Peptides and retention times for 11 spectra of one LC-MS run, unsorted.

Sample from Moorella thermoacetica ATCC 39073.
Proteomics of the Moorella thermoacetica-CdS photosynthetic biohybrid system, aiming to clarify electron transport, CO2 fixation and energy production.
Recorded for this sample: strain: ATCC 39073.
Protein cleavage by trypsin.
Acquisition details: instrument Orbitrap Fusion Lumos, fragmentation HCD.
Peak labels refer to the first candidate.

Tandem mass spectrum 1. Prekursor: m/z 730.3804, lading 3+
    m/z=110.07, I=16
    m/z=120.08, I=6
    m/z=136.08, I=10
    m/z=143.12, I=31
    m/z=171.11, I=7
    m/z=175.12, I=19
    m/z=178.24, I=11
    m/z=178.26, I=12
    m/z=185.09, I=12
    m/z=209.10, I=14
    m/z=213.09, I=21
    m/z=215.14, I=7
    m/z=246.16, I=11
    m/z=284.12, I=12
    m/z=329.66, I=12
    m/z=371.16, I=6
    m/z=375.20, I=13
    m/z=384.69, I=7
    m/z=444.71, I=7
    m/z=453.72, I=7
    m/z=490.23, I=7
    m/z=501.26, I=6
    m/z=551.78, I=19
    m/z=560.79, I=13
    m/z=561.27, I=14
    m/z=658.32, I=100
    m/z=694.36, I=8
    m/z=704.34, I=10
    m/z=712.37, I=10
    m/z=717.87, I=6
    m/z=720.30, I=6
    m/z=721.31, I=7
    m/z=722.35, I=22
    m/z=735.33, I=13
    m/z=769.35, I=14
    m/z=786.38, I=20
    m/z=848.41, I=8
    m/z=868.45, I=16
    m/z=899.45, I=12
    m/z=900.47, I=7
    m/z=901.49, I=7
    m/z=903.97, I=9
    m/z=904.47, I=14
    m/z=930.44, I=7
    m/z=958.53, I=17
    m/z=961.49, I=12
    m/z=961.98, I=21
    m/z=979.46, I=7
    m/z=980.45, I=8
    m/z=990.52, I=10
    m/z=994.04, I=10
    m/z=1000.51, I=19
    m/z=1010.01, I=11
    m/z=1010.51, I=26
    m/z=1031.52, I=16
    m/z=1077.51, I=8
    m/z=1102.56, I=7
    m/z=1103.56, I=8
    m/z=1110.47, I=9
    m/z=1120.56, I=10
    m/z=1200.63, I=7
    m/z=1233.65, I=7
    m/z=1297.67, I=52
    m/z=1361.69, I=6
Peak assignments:
y6: 658.32
y12: 1297.67
a2: 143.12
y19++ M+1: 1010.51
y18++ M+1: 961.98
internal PD: 213.09
y7: 786.38
y9: 1000.51
y1: 175.12
y16++: 868.45
immonium H: 110.07
y7-NH3: 769.35
y17++ M+1: 904.47
y3: 375.20
internal PDA: 284.12
y8: 899.45
internal PS: 185.09
y6++: 329.66
y18++: 961.49
y2: 246.16
y19++: 1010.01
y17++: 903.97
y7-H2O++: 384.69
internal IT: 215.14
b2: 171.11
y11: 1200.63
y4: 490.23
y13++: 717.87
internal PDAS: 371.16
Likeliest peptide: GLPDASITHPSITIQPADEAR
Chance of being right: 0.99
Recorded at 63.4 min

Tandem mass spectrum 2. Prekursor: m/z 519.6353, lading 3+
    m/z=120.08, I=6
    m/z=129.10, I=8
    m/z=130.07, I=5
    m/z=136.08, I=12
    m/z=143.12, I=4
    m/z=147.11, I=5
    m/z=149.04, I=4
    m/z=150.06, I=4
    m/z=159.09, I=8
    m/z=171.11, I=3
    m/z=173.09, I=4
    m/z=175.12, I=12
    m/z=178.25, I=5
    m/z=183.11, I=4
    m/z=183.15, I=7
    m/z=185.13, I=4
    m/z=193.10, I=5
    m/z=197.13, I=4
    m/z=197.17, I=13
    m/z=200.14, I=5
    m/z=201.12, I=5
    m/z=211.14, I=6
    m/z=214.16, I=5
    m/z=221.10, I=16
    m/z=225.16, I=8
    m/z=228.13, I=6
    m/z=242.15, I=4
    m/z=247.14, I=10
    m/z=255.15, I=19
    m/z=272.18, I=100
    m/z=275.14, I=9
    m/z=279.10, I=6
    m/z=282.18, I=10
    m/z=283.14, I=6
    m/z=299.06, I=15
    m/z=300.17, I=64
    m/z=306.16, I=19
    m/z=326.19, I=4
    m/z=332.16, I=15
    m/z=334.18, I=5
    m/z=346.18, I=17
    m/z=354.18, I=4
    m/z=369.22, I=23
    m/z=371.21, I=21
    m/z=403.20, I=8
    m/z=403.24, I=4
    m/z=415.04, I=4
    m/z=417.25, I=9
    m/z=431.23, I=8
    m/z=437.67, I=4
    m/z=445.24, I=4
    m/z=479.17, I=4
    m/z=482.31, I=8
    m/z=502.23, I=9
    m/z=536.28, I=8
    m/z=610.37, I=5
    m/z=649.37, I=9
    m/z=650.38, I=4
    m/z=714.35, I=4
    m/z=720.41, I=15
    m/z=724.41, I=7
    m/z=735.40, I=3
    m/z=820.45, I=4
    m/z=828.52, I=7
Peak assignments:
y2: 272.18
y3: 369.22
y2-NH3: 255.15
b7: 720.41
y1: 175.12
b8++: 417.25
b6: 649.37
y4: 482.31
b5: 536.28
y6: 724.41
y5: 610.37
Likeliest peptide: HDIVALALNQLPPR
Chance of being right: 0.99
Recorded at 76.0 min

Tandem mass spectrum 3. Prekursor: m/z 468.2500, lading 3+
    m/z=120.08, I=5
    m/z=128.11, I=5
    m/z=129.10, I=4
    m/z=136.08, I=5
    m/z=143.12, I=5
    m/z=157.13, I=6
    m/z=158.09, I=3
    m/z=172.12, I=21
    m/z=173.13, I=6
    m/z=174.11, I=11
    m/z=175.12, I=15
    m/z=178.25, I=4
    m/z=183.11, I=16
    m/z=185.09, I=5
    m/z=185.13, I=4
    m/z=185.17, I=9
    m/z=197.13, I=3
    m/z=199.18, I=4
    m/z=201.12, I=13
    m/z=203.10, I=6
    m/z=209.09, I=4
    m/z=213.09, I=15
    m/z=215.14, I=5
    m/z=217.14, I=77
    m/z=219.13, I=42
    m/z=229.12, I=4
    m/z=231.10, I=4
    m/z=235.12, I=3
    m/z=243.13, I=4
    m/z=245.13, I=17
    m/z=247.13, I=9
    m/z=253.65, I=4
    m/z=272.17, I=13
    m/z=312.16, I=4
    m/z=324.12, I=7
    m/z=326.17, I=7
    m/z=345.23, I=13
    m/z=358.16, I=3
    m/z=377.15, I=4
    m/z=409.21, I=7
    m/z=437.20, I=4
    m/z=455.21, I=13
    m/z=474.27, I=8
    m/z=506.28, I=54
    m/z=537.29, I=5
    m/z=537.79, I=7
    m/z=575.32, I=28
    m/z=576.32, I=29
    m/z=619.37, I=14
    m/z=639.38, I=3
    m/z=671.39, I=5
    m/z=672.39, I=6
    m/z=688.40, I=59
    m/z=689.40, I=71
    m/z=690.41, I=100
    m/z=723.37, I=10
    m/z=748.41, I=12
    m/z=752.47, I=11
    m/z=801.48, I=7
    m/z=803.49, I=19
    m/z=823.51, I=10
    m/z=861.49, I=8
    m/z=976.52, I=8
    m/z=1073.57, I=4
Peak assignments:
y4: 506.28
y4-NH3++: 245.13
b2-H2O: 183.11
y1: 175.12
y5: 619.37
y2: 272.17
internal EPDL: 455.21
b2: 201.12
y6: 748.41
y7: 861.49
y8: 976.52
b4-H2O: 409.21
y9++ M+1: 537.79
internal PDL: 326.17
a2: 173.13
y9++: 537.29
b3-H2O: 312.16
y9: 1073.57
y4++: 253.65
y1-NH3: 158.09
internal DLE: 358.16
Likeliest peptide: VTEPDLEIPHPR
Chance of being right: 0.99
Probable co-eluting peptide: MILTEGIR, charge 2, m/z 466.77; its peaks: y3 345.23, y4 474.27, y5 575.32, y6 688.40, y7 801.48
Recorded at 47.8 min

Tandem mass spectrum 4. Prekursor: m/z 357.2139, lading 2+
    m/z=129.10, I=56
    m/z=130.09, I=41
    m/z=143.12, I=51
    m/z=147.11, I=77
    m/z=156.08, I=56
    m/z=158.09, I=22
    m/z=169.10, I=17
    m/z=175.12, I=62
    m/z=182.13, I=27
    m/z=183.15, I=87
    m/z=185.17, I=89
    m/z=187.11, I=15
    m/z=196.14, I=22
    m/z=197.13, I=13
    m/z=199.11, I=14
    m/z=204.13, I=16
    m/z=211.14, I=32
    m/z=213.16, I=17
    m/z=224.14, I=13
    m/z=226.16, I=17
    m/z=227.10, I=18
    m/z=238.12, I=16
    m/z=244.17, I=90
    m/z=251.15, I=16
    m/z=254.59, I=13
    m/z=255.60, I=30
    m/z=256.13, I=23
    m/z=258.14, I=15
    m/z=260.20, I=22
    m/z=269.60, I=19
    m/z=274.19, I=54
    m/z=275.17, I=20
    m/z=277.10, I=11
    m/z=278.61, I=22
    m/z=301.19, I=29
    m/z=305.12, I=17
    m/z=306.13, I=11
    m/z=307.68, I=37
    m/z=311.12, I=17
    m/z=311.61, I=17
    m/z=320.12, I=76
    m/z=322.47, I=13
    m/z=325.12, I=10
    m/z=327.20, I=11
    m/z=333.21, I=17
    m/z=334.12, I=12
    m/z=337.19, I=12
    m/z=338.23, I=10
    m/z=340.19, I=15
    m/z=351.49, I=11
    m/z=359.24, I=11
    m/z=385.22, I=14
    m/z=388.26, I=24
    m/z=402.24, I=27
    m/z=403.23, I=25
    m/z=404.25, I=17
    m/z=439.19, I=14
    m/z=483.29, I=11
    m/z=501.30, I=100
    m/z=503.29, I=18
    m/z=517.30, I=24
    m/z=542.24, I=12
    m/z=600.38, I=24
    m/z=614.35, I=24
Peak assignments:
y1: 147.11
y1-H2O: 129.10
y1-NH3: 130.09
y6++: 307.68
y4: 388.26
y6: 614.35
y5: 517.30
y3: 275.17
y2: 204.13
y2-NH3: 187.11
y3-NH3: 258.14
b2: 197.13
Likeliest peptide: VPELAGK
Chance of being right: 0.99
Recorded at 17.5 min

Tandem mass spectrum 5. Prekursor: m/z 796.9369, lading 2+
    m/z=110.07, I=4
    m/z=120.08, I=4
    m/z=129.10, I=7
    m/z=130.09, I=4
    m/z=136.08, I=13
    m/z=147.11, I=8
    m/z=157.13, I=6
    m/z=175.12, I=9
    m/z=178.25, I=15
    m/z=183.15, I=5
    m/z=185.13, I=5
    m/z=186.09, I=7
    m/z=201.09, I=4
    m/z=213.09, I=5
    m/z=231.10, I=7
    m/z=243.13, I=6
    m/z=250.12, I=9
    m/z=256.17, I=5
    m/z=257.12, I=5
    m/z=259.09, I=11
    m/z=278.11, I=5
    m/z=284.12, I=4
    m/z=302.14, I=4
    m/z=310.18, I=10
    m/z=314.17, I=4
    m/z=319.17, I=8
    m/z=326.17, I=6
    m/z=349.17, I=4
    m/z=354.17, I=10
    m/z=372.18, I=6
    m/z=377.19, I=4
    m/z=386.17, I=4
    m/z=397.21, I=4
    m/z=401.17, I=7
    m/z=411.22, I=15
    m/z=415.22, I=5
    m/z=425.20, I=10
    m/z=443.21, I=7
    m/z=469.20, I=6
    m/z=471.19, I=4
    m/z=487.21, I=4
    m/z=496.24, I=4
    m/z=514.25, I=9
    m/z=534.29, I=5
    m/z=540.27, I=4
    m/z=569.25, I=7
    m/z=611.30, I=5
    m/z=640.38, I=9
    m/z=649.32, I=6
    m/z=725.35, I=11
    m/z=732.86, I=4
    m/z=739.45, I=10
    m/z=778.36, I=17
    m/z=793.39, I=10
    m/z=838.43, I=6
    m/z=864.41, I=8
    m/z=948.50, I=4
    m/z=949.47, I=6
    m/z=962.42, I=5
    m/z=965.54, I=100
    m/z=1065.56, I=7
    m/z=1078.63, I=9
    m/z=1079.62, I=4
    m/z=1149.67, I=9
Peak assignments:
immonium Y: 136.08
y7: 725.35
y7-H2O++: 354.17
y1: 147.11
y10: 1065.56
y1-H2O: 129.10
y5: 569.25
y9-NH3: 949.47
y8: 838.43
a2: 157.13
b2: 185.13
b4: 415.22
y3: 349.17
b4-H2O: 397.21
y1-NH3: 130.09
Likeliest peptide: LATELVQLGVGYDSK
Chance of being right: 0.90
Probable co-eluting peptide: EELAAIPEVPASPLR, charge 2, m/z 796.44; its peaks: y1 175.12, b2 259.09, b3 372.18, b4 443.21, b5 514.25, y6 640.38, y7 739.45, y9 965.54, y10 1078.63, y11 1149.67
Recorded at 79.5 min

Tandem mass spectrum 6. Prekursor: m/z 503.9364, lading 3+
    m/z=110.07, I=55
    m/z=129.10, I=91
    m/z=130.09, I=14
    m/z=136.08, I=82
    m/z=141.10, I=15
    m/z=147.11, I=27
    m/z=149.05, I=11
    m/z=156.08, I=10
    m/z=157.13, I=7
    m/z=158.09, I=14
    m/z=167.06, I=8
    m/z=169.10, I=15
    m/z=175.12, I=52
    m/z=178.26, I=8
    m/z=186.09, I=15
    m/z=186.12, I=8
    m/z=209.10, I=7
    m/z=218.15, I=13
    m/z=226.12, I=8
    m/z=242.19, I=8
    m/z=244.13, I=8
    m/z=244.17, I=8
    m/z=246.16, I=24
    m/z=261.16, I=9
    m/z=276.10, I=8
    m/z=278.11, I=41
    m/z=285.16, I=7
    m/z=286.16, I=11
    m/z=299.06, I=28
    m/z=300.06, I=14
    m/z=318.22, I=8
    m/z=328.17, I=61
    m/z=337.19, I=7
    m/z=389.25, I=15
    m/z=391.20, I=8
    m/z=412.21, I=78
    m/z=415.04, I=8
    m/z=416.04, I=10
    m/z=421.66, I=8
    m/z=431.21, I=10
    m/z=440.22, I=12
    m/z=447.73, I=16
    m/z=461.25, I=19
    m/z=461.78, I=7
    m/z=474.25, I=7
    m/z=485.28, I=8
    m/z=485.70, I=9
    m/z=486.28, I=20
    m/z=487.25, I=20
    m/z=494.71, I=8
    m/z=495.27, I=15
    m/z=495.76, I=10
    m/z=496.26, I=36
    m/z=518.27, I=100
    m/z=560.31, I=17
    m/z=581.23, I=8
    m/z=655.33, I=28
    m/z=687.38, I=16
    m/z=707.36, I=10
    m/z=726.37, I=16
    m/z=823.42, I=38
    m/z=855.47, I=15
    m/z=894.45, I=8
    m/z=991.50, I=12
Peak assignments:
y6: 518.27
immonium Y: 136.08
y9++: 412.21
y7++: 328.17
immonium H: 110.07
y1: 175.12
b3: 278.11
y9: 823.42
y11++: 496.26
y7: 655.33
y11-H2O++: 487.25
y5: 461.25
y12++: 560.31
y10++: 447.73
y8: 726.37
b7: 687.38
internal PA: 169.10
internal GGA: 186.09
internal PA-CO: 141.10
b9: 855.47
y1-NH3: 158.09
y11: 991.50
b4: 391.20
internal LK: 242.19
y10: 894.45
internal AH: 209.10
internal PAPAH: 474.25
internal PAPA: 337.19
Likeliest peptide: GGYLKPAPAHGGATGR
Chance of being right: 0.99
Recorded at 11.6 min

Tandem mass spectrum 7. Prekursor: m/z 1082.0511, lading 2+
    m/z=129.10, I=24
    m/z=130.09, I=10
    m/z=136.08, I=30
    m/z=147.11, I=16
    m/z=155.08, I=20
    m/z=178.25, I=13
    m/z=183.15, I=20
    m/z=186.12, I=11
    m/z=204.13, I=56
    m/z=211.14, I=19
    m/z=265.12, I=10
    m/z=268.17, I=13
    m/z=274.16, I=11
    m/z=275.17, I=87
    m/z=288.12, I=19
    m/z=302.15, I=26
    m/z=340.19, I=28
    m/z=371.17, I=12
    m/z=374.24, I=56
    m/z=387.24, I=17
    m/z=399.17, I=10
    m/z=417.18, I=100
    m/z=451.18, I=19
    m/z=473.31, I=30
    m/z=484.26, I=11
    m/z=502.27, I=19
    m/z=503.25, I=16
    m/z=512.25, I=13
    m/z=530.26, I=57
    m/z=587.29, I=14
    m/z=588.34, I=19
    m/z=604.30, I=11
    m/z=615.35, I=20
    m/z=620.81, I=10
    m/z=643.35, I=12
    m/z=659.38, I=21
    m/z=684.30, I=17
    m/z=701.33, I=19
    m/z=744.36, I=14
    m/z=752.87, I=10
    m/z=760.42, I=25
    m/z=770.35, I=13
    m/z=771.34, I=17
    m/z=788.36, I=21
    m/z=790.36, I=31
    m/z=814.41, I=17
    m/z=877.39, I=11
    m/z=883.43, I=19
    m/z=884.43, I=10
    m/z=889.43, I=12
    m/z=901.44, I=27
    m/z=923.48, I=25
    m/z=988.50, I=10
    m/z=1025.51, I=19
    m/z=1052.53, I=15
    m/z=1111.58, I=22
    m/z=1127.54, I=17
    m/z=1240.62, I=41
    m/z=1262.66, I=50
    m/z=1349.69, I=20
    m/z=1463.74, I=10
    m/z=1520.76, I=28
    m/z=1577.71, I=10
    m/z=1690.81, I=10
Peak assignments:
internal PGFD: 417.18
y3: 275.17
b5: 530.26
y4: 374.24
y2: 204.13
y12: 1262.66
b12: 1240.62
y5: 473.31
immonium Y: 136.08
y15: 1520.76
internal PLE: 340.19
b9: 901.44
internal PGF: 302.15
y8: 760.42
y9: 923.48
y1-H2O: 129.10
b11: 1111.58
y7: 659.38
y13: 1349.69
a2: 183.15
internal PG: 155.08
a6: 615.35
b9-H2O: 883.43
y6: 588.34
a5: 502.27
internal TAD: 288.12
b2: 211.14
y20++: 1025.51
b8: 814.41
internal PLEY: 503.25
y1: 147.11
y10: 1052.53
internal PGFDLG: 587.29
b3: 268.17
b5-H2O: 512.25
b6: 643.35
y2-H2O: 186.12
internal PLEYT: 604.30
y1-NH3: 130.09
y14: 1463.74
internal YT: 265.12
Likeliest peptide: IPGFDLGNSPLEYTADVVAGK
Chance of being right: 0.99
Recorded at 105.7 min

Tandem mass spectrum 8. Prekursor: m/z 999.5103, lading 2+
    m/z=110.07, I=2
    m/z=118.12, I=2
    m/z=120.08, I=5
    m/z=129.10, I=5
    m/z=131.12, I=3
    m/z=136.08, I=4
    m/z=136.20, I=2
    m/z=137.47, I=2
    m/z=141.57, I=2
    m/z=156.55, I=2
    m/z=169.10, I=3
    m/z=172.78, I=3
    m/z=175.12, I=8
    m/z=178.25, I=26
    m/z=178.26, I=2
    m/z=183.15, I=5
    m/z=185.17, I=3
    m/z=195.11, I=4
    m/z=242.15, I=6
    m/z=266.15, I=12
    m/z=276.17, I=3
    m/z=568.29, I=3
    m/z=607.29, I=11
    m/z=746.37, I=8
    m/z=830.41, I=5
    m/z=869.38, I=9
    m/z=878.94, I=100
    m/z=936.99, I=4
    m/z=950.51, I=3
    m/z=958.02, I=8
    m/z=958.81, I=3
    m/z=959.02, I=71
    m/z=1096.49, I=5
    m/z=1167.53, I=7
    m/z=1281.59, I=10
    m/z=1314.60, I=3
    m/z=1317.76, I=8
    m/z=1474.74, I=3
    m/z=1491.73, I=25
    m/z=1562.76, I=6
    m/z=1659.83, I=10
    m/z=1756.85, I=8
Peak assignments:
y16++: 878.94
y13: 1491.73
internal PPA: 266.15
y5: 607.29
y15: 1659.83
y11: 1281.59
y7: 869.38
y1: 175.12
y16: 1756.85
y13++: 746.37
y14: 1562.76
b2: 242.15
y15++: 830.41
y9: 1096.49
immonium F: 120.08
internal PP: 195.11
internal PA: 169.10
y2: 276.17
Likeliest peptide: IQPPAPINANIFDMEATR
Chance of being right: 0.99
Recorded at 93.3 min

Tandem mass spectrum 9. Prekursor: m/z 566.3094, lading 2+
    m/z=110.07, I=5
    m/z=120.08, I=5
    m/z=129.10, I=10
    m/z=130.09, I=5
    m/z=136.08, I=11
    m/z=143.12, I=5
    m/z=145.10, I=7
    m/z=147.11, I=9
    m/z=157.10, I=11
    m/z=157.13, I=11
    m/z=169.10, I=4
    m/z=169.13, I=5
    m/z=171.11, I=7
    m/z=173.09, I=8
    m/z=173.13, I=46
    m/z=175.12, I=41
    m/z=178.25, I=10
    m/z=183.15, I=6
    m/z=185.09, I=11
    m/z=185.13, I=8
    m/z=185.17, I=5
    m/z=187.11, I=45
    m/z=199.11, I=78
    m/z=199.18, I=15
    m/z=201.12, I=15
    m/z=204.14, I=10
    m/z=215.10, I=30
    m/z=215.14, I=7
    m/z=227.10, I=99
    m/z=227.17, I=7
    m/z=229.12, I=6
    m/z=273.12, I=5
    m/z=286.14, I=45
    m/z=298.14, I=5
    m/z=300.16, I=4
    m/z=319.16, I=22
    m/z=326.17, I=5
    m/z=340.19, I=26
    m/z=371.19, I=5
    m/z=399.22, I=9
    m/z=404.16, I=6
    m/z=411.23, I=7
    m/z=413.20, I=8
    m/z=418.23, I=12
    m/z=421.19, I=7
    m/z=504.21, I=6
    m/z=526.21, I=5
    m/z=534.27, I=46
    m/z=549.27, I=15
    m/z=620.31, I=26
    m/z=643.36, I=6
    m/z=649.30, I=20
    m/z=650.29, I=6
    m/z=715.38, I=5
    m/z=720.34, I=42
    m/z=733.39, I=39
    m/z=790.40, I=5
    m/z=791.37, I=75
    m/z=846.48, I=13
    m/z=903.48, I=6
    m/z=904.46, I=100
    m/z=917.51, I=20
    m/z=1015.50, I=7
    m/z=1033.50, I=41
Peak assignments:
b3: 286.14
a2: 187.11
y7: 733.39
b2: 215.10
y6: 620.31
y3: 319.16
y9: 917.51
y5: 549.27
y8: 846.48
y4: 418.23
y2: 204.14
y1-H2O: 129.10
b4: 399.22
y1: 147.11
y1-NH3: 130.09
y7-H2O: 715.38
Likeliest peptide: DVAIIAMVDGK
Chance of being right: 0.99
Recorded at 71.9 min

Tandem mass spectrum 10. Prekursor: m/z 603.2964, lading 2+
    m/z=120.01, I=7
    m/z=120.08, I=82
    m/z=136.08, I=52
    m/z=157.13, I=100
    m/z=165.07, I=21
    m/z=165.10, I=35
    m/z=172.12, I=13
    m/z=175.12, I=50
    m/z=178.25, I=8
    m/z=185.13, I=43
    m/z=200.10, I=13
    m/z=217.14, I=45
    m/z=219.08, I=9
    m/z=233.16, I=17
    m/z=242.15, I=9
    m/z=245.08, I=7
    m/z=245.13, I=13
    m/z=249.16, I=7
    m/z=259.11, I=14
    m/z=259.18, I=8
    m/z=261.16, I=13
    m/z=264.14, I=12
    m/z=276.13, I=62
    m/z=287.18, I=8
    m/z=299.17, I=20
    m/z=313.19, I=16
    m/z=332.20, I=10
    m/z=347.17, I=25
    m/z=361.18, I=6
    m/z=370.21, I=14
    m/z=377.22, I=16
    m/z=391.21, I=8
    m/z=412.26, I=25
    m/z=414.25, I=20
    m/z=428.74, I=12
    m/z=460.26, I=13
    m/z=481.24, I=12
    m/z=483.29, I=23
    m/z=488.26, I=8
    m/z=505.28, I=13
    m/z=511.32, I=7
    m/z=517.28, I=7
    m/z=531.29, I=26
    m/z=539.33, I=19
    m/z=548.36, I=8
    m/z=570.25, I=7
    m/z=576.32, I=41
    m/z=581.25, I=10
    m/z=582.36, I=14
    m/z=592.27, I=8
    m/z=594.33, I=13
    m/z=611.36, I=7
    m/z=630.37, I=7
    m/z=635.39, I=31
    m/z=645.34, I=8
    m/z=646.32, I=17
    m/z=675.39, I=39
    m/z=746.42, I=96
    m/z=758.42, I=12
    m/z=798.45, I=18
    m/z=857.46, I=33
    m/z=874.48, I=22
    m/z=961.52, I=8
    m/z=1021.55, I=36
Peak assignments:
immonium F: 120.08
immonium Y: 136.08
y1: 175.12
y5: 635.39
y6: 798.45
y7: 961.52
y4: 548.36
b2: 245.08
Likeliest peptide: EDYYSFLIR
Chance of being right: 0.99
Recorded at 90.8 min

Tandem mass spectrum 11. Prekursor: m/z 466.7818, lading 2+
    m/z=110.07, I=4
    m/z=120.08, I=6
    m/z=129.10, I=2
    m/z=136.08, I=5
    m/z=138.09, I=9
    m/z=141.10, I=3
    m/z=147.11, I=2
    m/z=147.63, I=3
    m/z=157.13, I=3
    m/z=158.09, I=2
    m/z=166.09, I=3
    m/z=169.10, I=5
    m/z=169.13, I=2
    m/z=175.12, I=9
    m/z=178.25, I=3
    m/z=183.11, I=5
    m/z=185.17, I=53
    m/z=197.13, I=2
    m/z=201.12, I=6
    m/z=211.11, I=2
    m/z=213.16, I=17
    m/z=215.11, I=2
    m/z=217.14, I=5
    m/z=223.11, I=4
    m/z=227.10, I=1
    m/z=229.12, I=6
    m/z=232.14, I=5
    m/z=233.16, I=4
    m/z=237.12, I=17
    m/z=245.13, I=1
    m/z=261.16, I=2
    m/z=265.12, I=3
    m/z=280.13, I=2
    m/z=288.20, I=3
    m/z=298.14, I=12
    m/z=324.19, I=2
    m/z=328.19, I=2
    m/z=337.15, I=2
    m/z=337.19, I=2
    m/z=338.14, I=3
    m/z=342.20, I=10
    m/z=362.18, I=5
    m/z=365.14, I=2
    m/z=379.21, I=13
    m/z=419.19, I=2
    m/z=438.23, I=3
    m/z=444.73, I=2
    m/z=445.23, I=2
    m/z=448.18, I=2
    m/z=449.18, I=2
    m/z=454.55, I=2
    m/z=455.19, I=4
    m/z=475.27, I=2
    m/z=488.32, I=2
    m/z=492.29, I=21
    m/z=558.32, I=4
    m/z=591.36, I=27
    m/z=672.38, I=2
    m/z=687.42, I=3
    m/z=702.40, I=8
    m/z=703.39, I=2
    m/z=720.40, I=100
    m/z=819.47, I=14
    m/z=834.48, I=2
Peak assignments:
y6: 720.40
a2: 185.17
y5: 591.36
y4: 492.29
b2: 213.16
y7: 819.47
y3: 379.21
b3: 342.20
y1: 175.12
y6-H2O: 702.40
internal VE-CO: 201.12
internal VE: 229.12
immonium F: 120.08
y3-NH3: 362.18
y2: 232.14
internal LF-CO: 233.16
b3-H2O: 324.19
internal LF: 261.16
y2-NH3: 215.11
y4-NH3: 475.27
y1-NH3: 158.09
internal VEV: 328.19
internal VE-H2O: 211.11
Likeliest peptide: LVEVLFGR
Chance of being right: 0.99
Recorded at 69.9 min